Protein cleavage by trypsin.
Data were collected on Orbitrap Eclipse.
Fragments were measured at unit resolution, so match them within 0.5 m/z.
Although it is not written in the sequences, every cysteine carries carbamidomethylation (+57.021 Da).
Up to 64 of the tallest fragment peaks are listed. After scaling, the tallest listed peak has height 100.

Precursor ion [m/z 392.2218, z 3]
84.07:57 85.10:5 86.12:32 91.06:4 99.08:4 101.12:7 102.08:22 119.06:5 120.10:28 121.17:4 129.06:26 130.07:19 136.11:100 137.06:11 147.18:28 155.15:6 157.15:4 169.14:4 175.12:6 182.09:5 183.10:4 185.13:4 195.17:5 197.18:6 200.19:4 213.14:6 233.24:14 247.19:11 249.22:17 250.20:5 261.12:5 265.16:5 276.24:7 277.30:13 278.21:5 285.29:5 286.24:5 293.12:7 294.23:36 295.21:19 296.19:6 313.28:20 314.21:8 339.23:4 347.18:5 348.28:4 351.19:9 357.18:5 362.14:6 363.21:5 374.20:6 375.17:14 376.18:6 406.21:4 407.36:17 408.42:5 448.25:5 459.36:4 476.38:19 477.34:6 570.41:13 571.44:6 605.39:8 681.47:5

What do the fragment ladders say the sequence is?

From precursor m/z 392.2218 and charge 3+, the neutral mass comes to 1173.644 Da.

y ladder as read from the C-terminus, with water plus a proton (19.018) as the base:
y1 147.18: +128.16 = K/Q
y2 294.23: +147.05 = F
y3 407.36: +113.13 = L/I
y4 570.41: +163.05 = Y
From the last y ion up to MH+: 604.24 = a gap that this step does not resolve

b series read N-terminus first; origin at a proton (1.007):
b2 200.19: +199.18 = a gap that fits A + K/Q (order open)
b3 313.28: +113.09 = L/I
b4 476.38: +163.10 = Y
b5 605.39: +129.01 = E

Result: <gap 199.18>LYEYLF(K/Q), incomplete where a mass is shown. L is written for L/I.

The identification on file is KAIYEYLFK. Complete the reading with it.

- KA: calculated 199.132, observed 199.18
Whole peptide: calculated 1173.643 Da, measured 1173.644.

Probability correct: 0.99
Peak identities: y1 147.18 | y2 294.23 | y3 407.36 | y4 570.41 | b2 200.19 | b3 313.28 | b4 476.38 | b5 605.39 | y1-H2O 129.06 | y2-H2O 276.24 | a3 285.29 | immonium L/I 86.12 | immonium F 120.10 | immonium Y 136.11 | y3 13C 408.42 | b4 13C 477.34 | y4 13C 571.44